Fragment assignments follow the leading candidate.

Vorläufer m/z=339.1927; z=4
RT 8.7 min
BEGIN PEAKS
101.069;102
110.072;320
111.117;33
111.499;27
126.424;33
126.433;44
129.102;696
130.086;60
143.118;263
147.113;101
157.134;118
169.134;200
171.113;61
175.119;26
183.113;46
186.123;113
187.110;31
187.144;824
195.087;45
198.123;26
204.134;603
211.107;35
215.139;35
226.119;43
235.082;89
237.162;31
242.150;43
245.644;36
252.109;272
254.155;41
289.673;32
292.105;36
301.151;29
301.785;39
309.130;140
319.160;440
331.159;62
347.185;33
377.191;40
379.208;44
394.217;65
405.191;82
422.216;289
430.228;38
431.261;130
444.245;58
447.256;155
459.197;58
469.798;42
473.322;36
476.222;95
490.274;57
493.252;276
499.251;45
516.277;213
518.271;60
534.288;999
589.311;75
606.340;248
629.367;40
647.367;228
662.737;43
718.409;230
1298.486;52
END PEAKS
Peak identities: 147.11 [y1 +K] | 204.13 [y2 +G] | 319.16 [y3 +D] | 447.26 [y4 +K] | 534.29 [y5 +S] | 647.37 [y6 +L] | 718.41 [y7 +A] | 215.14 [b2 +TL] | 129.10 [y1-H2O] | 130.09 [y1-NH3] | 186.12 [y2-H2O] | 187.11 [y2-NH3] | 301.15 [y3-H2O] | 430.23 [y4-NH3] | 516.28 [y5-H2O] | 629.37 [y6-H2O] | 187.14 [a2] | 143.12 [internal GI-CO] | 171.11 [internal GI] | 195.09 [internal HG] | 242.15 [internal GIA] | 252.11 [internal NH] | 309.13 [internal NHG] | 331.16 [internal SKD] | 379.21 [internal HGIA] | 422.22 [internal LNHG] | 444.25 [internal LSKD] | 110.07 [imm H]
Top candidate: TLNHGIALSKDGK
Assignment confidence: very high, 99%
PTMs: none; Chemical formula: C58H100N18O19; Precursor mass error: +0.4 ppm; Matched intensity: 72%; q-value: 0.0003; Measured neutral mass: 1352.742 Da; Order not fixed by the main ion series: T1-L2, N3-I6

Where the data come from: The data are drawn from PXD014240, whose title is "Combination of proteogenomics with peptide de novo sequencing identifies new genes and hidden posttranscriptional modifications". Organism of origin: Sordaria macrospora. Sample details: strain: R19027 (wild type); genotype: wild type; genome: PRJNA391581; material: mycelium; time: 7 days; medium: BMM liquid medium; method: trypsin digestion, pH 8. The protease used was trypsin.